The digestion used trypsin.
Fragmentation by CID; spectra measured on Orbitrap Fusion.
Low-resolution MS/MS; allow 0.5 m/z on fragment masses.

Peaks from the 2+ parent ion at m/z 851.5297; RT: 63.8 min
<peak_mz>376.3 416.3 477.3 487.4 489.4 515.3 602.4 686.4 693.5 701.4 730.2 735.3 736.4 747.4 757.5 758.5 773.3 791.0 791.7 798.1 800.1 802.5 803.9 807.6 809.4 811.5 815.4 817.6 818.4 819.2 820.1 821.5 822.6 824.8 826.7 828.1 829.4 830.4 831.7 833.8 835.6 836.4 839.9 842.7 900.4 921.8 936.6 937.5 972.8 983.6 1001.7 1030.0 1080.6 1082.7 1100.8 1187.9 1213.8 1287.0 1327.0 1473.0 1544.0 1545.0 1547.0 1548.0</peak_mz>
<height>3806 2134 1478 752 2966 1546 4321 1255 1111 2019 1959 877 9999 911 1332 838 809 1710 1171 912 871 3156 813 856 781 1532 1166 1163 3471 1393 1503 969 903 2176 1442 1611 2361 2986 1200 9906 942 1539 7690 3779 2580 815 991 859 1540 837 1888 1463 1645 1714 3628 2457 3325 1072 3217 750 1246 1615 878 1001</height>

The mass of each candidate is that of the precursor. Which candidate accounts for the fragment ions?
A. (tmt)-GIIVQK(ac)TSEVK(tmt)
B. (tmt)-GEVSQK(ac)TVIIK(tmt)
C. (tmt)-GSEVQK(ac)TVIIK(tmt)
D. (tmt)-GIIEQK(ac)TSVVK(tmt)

Result: B, (tmt)-GEVSQK(ac)TVIIK(tmt).

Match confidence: very strong, 99%
What each peak is: 602.4 b4 or y3; 376.3 y1; 842.7 parent-H2O++; 1100.8 y7; 1213.8 b9; 1327.0 b10; 802.5 y5; 489.4 y2; 900.4 b6; 1187.9 y8; 416.3 b2; 701.4 y4; 1001.7 b7; 1082.7 b8-H2O; 515.3 b3; 972.8 y6; 1287.0 y9; 983.6 b7-H2O; 487.4 a3